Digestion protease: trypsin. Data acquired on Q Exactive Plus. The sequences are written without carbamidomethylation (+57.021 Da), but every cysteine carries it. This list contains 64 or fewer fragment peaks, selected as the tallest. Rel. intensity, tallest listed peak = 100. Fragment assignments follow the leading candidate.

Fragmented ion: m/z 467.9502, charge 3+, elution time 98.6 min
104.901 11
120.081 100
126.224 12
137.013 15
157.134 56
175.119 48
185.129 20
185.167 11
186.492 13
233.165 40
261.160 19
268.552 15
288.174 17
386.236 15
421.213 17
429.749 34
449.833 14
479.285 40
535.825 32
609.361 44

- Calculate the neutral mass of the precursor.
  The calculation (m/z − 1.00728) × 3 returns 1400.829 Da.

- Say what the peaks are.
  175.119: y1 +R
288.174: y4^2+ +PFR
386.236: y6^2+ +PV
429.749: y7^2+ +S
479.285: y8^2+ +V
535.825: y9^2+ +L
609.361: y10^2+ +F
185.129: b2 +LA
157.134: a2
233.165: internal FL-CO
261.160: internal FL
120.081: imm F

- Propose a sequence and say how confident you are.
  {"LAFLVSPVPFRR": "99%"}

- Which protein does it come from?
  Sorbin and SH3 domain-containing protein 2 (Sorbs2, O35413), residues 791 to 802.

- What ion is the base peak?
  The peak at m/z 120.081 is imm F: the immonium ion of phenylalanine.

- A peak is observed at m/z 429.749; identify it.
  Ion y7^2+ is the peak at m/z 429.749: the last 7 residues (SPVPFRR), charge 2+.

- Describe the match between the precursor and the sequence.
  The theoretical m/z is 467.9504, which gives an error of -0.3 ppm.